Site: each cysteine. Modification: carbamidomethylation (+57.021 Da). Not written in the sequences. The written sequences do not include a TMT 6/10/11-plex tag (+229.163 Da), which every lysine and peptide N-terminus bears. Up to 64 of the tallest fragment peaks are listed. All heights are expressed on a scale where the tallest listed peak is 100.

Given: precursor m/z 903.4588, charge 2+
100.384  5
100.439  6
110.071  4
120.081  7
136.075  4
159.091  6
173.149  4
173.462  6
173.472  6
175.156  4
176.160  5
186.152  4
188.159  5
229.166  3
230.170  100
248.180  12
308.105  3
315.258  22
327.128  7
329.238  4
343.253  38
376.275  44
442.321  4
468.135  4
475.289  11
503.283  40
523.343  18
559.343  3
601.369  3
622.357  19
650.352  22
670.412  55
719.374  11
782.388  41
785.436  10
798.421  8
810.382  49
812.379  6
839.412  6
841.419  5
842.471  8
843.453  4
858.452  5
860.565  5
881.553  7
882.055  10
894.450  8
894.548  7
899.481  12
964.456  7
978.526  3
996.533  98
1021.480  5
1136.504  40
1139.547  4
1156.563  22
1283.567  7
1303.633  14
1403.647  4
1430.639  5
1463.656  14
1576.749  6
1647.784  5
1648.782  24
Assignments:
376.275	y1 +K
523.343	y2 +F
670.412	y3 +F
785.436	y4 +D
899.481	y6 +GG
996.533	y7 +P
1156.563	y8 +C
1303.633	y9 +F
1463.656	y10 +C
343.253	b1 +L
503.283	b2 +C
650.352	b3 +F
810.382	b4 +C
964.456	b6 +PG
1021.480	b7 +G
1136.504	b8 +D
1283.567	b9 +F
1430.639	b10 +F
978.526	y7-H2O
1139.547	y8-NH3
315.258	a1
475.289	a2
622.357	a3
782.388	a4
894.450	p-H2O++
308.105	internal-CF
327.128	internal-PGGD
468.135	internal-CFC
120.081	imm(F)
230.170	whole tag
Suggested sequence: LCFCPGGDFFK, probability 99%
Error: -0.9 ppm
Explained intensity: 78%
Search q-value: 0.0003
Species: Chaetomium thermophilum
Measured neutral mass: 1804.903 Da

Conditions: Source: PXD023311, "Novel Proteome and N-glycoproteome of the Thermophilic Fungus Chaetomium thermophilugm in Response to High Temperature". The sample under study is from Thermochaetoides thermophila. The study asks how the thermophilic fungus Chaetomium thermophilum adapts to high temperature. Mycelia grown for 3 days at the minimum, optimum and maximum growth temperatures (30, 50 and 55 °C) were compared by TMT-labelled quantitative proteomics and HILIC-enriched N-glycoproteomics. The sample: strain: CGMCC 3.17990; material: mycelium; medium: CCM medium; time: 3 days growth; temperature: 30, 50 and 55 °C mixed in one TMT set; fraction: 1. Protein cleavage by trypsin. Fragmentation was carried out by HCD, with Q Exactive Plus as the instrument.